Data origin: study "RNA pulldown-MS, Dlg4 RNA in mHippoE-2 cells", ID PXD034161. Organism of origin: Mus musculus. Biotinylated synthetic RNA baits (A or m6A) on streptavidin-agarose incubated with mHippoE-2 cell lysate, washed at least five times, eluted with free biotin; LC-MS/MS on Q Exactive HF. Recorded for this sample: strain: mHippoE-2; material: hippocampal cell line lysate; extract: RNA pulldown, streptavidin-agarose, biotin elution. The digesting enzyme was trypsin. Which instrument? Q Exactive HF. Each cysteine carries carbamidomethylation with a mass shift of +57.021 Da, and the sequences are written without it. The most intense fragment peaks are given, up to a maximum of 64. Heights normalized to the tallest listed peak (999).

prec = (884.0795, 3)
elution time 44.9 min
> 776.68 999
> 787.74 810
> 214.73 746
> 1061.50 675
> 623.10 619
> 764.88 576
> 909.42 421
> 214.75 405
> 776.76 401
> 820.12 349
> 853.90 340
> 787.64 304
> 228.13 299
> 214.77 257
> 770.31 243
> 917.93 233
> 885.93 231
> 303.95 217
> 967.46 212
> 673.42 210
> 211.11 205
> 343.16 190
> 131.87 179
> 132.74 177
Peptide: LNDGESTVQGNSM[Oxidation]LEDRPTSNLEK
Certainty: fairly confident, 90%
Calculated mass: 2649.2188 Da | Mass error: -0.8 ppm | Bonds covered: 6 of 23 | Protein match: Unconventional myosin-VIIa (Myo7a, P97479) | Position in protein: 1130-1153 | Measured neutral mass: 2649.217 Da
Annotation: 211.11 b_2-NH3 | 228.13 b_2 | 343.16 b_3 | 853.90 y_15²⁺ | 885.93 y_16-CH4SO²⁺ | 909.42 y_16-NH3²⁺ | 917.93 y_16²⁺ | 967.46 y_17²⁺ | 1061.50 y_19²⁺